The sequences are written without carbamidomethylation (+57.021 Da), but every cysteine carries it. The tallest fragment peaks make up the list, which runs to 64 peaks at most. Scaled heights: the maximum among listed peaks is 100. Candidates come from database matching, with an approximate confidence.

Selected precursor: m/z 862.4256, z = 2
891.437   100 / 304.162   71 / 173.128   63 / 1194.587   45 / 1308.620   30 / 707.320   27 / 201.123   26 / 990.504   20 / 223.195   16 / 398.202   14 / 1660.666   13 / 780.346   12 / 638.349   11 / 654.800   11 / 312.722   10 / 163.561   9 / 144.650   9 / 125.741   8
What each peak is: 304.162 y2 +ER | 707.320 y5 +CKD | 891.437 y7 +AI | 990.504 y8 +V | 1194.587 y10 +GF | 201.123 b2 +SL | 398.202 b4-H2O | 173.128 a2
Call: SLSQNGFVAICKDER (confidence 0.99)
Modifications: only the fixed ones; Chemical formula: C72H118N22O25S; Theoretical neutral mass: 1722.8359 Da; Explained intensity: 74%; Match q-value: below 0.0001; Neutral mass: 1722.837 Da

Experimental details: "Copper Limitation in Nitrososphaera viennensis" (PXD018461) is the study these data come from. Sample: Nitrososphaera viennensis EN76. Sample conditions: strain: EN76; material: cells; treatment: copper limitation (TETA chelator); time: 13 days; extract: TRIzol protein extract. Cleavage enzyme: trypsin. Note that the instrument was Q Exactive Plus. Charge deconvolution was applied to those fragments whose charge was readable.